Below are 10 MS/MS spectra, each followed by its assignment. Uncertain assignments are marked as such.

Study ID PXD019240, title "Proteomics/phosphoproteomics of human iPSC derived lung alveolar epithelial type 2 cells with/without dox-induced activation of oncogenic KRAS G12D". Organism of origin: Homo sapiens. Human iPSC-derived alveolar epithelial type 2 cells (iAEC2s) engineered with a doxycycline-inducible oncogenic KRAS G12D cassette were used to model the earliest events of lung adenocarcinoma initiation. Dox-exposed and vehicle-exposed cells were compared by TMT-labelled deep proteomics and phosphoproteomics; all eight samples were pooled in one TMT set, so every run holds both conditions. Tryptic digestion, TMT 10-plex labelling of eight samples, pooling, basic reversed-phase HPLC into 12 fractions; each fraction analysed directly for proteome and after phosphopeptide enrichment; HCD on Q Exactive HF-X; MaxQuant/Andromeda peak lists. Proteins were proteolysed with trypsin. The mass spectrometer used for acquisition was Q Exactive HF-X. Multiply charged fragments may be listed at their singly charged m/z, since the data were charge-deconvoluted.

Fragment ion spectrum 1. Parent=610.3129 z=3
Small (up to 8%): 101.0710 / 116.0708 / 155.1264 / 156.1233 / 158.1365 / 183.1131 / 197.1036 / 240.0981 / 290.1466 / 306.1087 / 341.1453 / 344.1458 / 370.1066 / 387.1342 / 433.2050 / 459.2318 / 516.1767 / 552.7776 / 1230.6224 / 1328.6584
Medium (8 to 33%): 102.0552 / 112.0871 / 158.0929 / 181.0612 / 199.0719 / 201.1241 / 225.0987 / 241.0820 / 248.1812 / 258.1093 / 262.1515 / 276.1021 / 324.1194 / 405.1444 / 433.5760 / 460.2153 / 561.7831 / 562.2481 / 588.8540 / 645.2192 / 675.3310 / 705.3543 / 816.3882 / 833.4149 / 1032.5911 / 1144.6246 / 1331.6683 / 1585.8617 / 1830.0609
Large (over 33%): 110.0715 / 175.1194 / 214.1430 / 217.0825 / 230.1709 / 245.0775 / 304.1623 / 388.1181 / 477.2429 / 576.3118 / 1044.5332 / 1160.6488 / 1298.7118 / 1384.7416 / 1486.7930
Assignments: 175.1194 (y1 +R), 304.1623 (y2 +E), 433.2050 (y3 +E), 562.2481 (y4 +E), 675.3310 (y5 +L), 1032.5911 (y6 +K[TMT6plex]), 1160.6488 (y7 +Q), 1384.7416 (y9 +SH), 245.0775 (b2 +DE), 344.1458 (b3 +V), 158.0929 (y1-NH3), 217.0825 (a2), 101.0710 (imm(Q)), 102.0552 (imm(E)), 110.0715 (imm(H)), 112.0871 (imm(R-NH3)), 230.1709 (cleaved tag)
Leading candidate: DEVTSHQK[TMT6plex]LEEER (confidence 99%)
Mass error: +0.2 ppm; Neutral mass: 1827.917 Da; Stretches of unproven order: D1-E2, S5-H6

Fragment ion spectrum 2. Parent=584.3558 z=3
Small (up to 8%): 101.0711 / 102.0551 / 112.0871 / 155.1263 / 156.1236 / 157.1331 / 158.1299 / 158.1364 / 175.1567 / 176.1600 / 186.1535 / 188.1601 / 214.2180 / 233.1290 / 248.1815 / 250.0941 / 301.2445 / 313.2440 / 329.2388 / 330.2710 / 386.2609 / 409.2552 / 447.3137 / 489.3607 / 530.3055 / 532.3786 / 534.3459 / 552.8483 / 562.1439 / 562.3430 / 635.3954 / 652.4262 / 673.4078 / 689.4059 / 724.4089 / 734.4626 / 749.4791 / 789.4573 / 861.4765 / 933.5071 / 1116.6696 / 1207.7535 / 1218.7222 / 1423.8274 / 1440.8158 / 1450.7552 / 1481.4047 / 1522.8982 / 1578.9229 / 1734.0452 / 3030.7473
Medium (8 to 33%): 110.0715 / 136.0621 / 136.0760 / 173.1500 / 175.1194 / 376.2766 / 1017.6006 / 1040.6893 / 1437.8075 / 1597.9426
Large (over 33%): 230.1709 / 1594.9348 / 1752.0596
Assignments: 376.2766 (y1 +K[TMT6plex]), 447.3137 (y2 +A), 534.3459 (y3 +S), 635.3954 (y4 +T), 734.4626 (y5 +V), 329.2388 (b1 +[TMT6plex]-V), 1017.6006 (b5), 1116.6696 (b6 +V), 301.2445 (a1), 102.0551 (imm(E)), 230.1709 (cleaved tag)
Leading candidate: [TMT6plex]-VSEK[TMT6plex]DVTSAK[TMT6plex] (confidence 90%)
Mass error: +0.6 ppm; Neutral mass: 1750.046 Da; Cleavage: one end was not made by the enzyme; Stretches of unproven order: S2-D5

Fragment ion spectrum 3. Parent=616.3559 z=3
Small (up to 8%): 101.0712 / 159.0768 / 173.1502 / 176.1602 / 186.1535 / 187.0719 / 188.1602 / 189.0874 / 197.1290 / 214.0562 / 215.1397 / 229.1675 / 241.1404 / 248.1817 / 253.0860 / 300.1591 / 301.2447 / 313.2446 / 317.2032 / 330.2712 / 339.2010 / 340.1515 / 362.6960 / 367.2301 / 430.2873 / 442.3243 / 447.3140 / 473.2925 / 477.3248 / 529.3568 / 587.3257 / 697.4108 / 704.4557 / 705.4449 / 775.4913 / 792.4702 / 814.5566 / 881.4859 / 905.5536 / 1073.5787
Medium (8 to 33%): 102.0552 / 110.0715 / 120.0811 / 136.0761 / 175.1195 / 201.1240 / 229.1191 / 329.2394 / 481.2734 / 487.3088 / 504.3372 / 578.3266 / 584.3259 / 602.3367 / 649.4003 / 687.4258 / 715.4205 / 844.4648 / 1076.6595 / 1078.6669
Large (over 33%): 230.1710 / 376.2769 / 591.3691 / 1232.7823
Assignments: 376.2769 (y1 +K[TMT6plex]), 504.3372 (y2 +Q), 591.3691 (y3 +S), 704.4557 (y4 +L), 775.4913 (y5 +A), 487.3088 (b2 +EK[TMT6plex]), 602.3367 (b3 +D), 715.4205 (b4 +I), 844.4648 (b5 +E), 687.4258 (y4-NH3), 584.3259 (b3-H2O), 697.4108 (b4-H2O), 102.0552 (a1), 300.1591 (internal IDA), 101.0712 (imm(Q)), 230.1710 (cleaved tag)
Leading candidate: EK[TMT6plex]DIEIDALSQK[TMT6plex] (confidence 99%)
Mass error: +0.3 ppm; Neutral mass: 1846.046 Da; Stretches of unproven order: E1-K2, I6-D7

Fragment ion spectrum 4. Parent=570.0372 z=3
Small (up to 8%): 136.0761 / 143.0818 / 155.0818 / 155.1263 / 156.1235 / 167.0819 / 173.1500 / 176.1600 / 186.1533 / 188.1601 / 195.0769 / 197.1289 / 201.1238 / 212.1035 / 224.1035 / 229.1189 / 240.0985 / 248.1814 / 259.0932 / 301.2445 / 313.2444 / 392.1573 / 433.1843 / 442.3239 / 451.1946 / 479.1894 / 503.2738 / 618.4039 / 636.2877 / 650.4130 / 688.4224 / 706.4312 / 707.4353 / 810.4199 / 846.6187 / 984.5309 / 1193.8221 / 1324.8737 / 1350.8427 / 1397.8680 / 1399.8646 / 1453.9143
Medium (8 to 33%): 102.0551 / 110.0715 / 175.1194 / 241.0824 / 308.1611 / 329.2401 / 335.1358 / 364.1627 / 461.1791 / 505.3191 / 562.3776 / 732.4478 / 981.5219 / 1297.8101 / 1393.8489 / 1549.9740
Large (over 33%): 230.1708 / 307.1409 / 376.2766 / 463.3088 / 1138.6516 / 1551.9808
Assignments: nothing assigned
Leading candidate: none found
Neutral mass: 1707.090 Da

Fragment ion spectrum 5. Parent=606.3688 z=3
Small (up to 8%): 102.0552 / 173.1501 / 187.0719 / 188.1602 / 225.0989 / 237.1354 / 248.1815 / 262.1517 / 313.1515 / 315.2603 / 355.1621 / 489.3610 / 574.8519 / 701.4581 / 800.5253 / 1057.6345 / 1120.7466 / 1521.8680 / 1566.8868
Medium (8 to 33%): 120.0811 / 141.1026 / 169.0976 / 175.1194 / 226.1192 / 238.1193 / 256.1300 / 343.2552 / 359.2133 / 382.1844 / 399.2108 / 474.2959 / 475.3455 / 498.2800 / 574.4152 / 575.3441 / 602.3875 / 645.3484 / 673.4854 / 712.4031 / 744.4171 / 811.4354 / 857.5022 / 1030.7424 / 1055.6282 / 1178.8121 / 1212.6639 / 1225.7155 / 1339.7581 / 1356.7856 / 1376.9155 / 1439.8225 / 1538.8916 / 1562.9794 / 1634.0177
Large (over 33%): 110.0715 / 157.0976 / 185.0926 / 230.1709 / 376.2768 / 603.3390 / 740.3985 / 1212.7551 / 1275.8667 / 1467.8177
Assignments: 376.2768 (y1 +K[TMT6plex]), 475.3455 (y2 +V), 574.4152 (y3 +V), 673.4854 (y4 +V), 1030.7424 (y5 +K[TMT6plex]), 185.0926 (b2 +SP), 256.1300 (b3 +A), 313.1515 (b4 +G), 238.1193 (b3-H2O), 157.0976 (a2), 226.1192 (internal PAG), 355.1621 (internal PAGE), 602.3875 (internal PFK[TMT6plex]), 701.4581 (internal PFK[TMT6plex]V), 800.5253 (internal PFK[TMT6plex]VV), 102.0552 (imm(E)), 120.0811 (imm(F)), 230.1709 (cleaved tag)
Leading candidate: SPAGETPFK[TMT6plex]VVVK[TMT6plex] (confidence 99%)
Mass error: -1.0 ppm; Neutral mass: 1816.085 Da; Stretches of unproven order: S1-P2, E5-F8

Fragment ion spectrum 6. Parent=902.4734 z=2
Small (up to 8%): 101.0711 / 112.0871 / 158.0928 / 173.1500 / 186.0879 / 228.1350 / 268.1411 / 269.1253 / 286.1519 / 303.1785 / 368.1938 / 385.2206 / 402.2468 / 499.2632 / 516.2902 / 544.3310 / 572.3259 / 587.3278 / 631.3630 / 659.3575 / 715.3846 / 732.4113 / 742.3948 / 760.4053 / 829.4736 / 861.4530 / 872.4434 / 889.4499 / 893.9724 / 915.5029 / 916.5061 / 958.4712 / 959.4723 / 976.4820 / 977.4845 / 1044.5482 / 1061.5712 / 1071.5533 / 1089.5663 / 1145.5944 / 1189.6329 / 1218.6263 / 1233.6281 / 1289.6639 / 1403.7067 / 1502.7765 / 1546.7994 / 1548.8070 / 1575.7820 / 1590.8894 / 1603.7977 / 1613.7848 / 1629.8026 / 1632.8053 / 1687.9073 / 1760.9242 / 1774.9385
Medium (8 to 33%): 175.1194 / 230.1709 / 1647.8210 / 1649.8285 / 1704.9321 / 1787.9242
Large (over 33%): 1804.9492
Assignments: 175.1194 (y1 +R), 303.1785 (y2 +Q), 402.2468 (y3 +V), 516.2902 (y4 +N), 587.3278 (y5 +A), 715.3846 (y6 +Q), 915.5029 (y8 +SL), 1044.5482 (y9 +E), 1145.5944 (y10 +T), 572.3259 (b2 +[TMT6plex]-NK[Succinyl]), 659.3575 (b3 +S), 760.4053 (b4 +T), 889.4499 (b5 +E), 976.4820 (b6 +S), 1089.5663 (b7 +L), 158.0928 (y1-NH3), 286.1519 (y2-NH3), 385.2206 (y3-NH3), 499.2632 (y4-NH3), 742.3948 (b4-H2O), 958.4712 (b6-H2O), 1071.5533 (b7-H2O), 544.3310 (a2), 631.3630 (a3), 732.4113 (a4), 861.4530 (a5), 1061.5712 (a7), 101.0711 (imm(Q)), 112.0871 (imm(R-NH3)), 230.1709 (cleaved tag)
Leading candidate: [TMT6plex]-NK[Succinyl]STESLQANVQR (confidence 90%)
Mass error: -0.2 ppm; Neutral mass: 1802.932 Da; Stretches of unproven order: N1-K2

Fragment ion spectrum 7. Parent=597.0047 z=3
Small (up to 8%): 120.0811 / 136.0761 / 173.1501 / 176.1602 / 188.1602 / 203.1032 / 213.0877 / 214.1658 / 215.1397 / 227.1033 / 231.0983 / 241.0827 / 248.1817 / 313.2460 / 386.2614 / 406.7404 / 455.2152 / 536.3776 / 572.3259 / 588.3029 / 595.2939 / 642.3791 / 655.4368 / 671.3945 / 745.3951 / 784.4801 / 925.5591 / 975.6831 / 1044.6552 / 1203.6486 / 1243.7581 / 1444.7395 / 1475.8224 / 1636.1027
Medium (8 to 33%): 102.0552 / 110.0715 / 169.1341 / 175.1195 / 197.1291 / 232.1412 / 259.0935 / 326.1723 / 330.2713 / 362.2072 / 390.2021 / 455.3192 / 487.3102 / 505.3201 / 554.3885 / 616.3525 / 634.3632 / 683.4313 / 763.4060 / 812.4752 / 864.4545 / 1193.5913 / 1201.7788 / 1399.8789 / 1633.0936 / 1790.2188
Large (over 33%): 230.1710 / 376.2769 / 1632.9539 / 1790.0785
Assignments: 376.2769 (y1 +K[TMT6plex]), 505.3201 (y2 +E), 634.3632 (y3 +E), 763.4060 (y4 +E), 864.4545 (y5 +T), 455.3192 (b2 +K[TMT6plex]P), 554.3885 (b3 +V), 683.4313 (b4 +E), 812.4752 (b5 +E), 406.7404 (b5^2+), 925.5591 (b6 +L), 487.3102 (y2-H2O), 616.3525 (y3-H2O), 745.3951 (y4-H2O), 536.3776 (b3-H2O), 330.2713 (a1), 655.4368 (a4), 784.4801 (a5), 326.1723 (internal PVE), 455.2152 (internal PVEE), 102.0552 (imm(E)), 230.1710 (cleaved tag)
Leading candidate: K[TMT6plex]PVEELTEEEK[TMT6plex] (confidence 99%)
Mass error: +0.0 ppm; Neutral mass: 1787.992 Da; Stretches of unproven order: K1-P2

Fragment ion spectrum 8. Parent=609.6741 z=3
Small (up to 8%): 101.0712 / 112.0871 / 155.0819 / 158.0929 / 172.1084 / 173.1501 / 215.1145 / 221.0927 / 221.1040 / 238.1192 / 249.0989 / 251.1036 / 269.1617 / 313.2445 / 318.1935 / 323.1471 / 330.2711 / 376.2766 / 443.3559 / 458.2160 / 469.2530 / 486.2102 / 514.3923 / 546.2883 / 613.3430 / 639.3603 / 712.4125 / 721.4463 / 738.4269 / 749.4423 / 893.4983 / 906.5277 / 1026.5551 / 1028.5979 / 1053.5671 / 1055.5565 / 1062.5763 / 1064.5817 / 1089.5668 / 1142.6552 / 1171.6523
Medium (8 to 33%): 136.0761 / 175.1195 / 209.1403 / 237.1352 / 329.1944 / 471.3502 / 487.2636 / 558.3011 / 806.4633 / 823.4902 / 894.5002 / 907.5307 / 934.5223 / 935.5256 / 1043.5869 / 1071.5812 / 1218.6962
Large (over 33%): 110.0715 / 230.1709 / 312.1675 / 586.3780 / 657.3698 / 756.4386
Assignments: 175.1195 (y1 +R), 329.1944 (y3 +PG), 487.2636 (y5 +GT), 558.3011 (y6 +A), 657.3698 (y7 +V), 756.4386 (y8 +V), 893.4983 (y9 +H), 471.3502 (b2 +K[TMT6plex]L), 586.3780 (b3 +D), 749.4423 (b4 +Y), 806.4633 (b5 +G), 934.5223 (b6 +Q), 1071.5812 (b7 +H), 158.0929 (y1-NH3), 215.1145 (y2-NH3), 312.1675 (y3-NH3), 469.2530 (y5-H2O), 639.3603 (y7-H2O), 738.4269 (y8-H2O), 1053.5671 (b7-H2O), 330.2711 (a1), 443.3559 (a2), 721.4463 (a4), 906.5277 (a6), 1043.5869 (a7), 155.0819 (internal PG), 209.1403 (internal HV-CO), 221.0927 (internal YG), 237.1352 (internal HV), 323.1471 (internal GQH), 486.2102 (internal YGQH), 101.0712 (imm(Q)), 110.0715 (imm(H)), 112.0871 (imm(R-NH3)), 136.0761 (imm(Y)), 230.1709 (cleaved tag)
Leading candidate: K[TMT6plex]LDYGQHVVAGTPGR (confidence 55%); else [TMT6plex]-KLDYGQHVVAGTPGR (confidence 45%)
Positional isomers that this scan does not fully resolve.
Neutral mass: 1826.000 Da

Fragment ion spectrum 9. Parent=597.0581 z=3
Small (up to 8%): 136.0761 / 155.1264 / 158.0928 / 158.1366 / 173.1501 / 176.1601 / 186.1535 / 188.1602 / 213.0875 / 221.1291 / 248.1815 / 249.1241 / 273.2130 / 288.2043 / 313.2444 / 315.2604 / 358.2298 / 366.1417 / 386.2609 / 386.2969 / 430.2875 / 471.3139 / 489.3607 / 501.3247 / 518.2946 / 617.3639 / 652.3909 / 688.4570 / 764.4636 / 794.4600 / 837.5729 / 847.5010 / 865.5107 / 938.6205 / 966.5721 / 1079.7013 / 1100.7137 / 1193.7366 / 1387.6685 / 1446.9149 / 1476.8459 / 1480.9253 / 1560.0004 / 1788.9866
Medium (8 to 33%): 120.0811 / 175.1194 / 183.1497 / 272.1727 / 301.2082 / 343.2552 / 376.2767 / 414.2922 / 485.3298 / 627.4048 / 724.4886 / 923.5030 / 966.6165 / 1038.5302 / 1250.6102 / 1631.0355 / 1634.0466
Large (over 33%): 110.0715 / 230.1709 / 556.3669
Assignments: 376.2767 (y1 +K[TMT6plex]), 489.3607 (y2 +L), 688.4570 (y4 +AQ), 343.2552 (b1 +[TMT6plex]-I), 430.2875 (b2 +S), 501.3247 (b3 +A), 1100.7137 (b6 +IEK[TMT6plex]), 315.2604 (a1), 230.1709 (cleaved tag)
Leading candidate: [TMT6plex]-ISAIEK[TMT6plex]AQLK[TMT6plex] picked at isotope +1 (confidence 85%)
Neutral mass: 1788.152 Da (M+1 peak); Stretches of unproven order: I4-K6, A7-Q8

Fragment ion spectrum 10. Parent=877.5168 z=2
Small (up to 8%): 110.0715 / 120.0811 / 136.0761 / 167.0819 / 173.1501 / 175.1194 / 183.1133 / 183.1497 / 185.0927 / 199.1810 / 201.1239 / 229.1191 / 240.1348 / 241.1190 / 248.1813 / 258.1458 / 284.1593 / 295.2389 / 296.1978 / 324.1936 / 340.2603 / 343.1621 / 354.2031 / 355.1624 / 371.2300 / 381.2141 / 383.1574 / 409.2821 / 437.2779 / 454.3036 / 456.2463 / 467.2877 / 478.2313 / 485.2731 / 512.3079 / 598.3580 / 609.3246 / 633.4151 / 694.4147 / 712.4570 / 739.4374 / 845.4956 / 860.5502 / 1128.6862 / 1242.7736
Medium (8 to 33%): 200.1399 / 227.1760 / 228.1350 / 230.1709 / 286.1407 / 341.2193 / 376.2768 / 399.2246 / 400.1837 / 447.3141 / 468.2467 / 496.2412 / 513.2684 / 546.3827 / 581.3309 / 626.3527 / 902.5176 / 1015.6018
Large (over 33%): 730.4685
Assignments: 376.2768 (y1 +K[TMT6plex]), 447.3141 (y2 +A), 546.3827 (y3 +V), 633.4151 (y4 +S), 730.4685 (y5 +P), 845.4956 (y6 +D), 902.5176 (y7 +G), 1015.6018 (y8 +I), 1128.6862 (y9 +L), 286.1407 (b3 +GDI), 400.1837 (b4 +N), 513.2684 (b5 +I), 626.3527 (b6 +L), 739.4374 (b7 +L), 712.4570 (y5-H2O), 383.1574 (b4-NH3), 496.2412 (b5-NH3), 609.3246 (b6-NH3), 258.1458 (a3), 485.2731 (a5), 598.3580 (a6), 167.0819 (internal PS-H2O), 185.0927 (internal PS), 199.1810 (internal IL-CO), 200.1399 (internal IN-CO), 201.1239 (internal DI-CO), 227.1760 (internal IL), 228.1350 (internal IN), 229.1191 (internal DI), 284.1593 (internal PSV), 340.2603 (internal ILL), 341.2193 (internal INI), 343.1621 (internal DIN), 399.2246 (internal LIGD), 454.3036 (internal INIL), 456.2463 (internal DINI), 230.1709 (cleaved tag)
Leading candidate: GDINILLIGDPSVAK[TMT6plex] (confidence 99%)
Mass error: +0.1 ppm; Neutral mass: 1753.019 Da; Stretches of unproven order: G1-I3